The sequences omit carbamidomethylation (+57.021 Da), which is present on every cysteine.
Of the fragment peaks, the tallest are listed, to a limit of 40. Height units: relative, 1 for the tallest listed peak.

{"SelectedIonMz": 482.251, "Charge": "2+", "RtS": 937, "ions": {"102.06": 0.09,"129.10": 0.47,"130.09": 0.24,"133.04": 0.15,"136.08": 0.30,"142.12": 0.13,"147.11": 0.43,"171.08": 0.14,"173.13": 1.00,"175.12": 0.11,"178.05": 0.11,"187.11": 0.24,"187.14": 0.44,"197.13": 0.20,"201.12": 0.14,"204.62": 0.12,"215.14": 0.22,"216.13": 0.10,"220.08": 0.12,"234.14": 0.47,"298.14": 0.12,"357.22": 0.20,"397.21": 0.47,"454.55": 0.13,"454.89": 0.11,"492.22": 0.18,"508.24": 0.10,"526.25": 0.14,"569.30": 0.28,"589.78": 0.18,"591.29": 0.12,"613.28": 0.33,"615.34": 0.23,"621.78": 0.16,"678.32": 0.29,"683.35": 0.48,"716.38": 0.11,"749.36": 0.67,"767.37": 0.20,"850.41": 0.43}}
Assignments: 147.11 y1 +K | 492.22 y4 +NCA | 591.29 y5 +V | 678.32 y6 +S | 749.36 y7 +A | 850.41 y8 +T | 215.14 b2 +IT | 129.10 y1-H2O | 130.09 y1-NH3 | 201.12 y2-NH3 | 197.13 b2-H2O | 187.14 a2 | 133.04 C(cam) immonium
Matches:
1. ITASVNCAK, 0.99
Bond coverage: 6 of 8
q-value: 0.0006
Protein's organism: Gallus gallus
Observed mass: 962.487 Da
Peptide ends: one end was not made by the enzyme

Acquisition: Sample species: Homo sapiens. Sample conditions: strain: NB4; material: cells; extract: neutravidin pulldown of biotinylated proteins; method: BioID, label-free DDA, Q Exactive HF-X. Peptides were produced with trypsin as the protease. Fragmentation was carried out by HCD.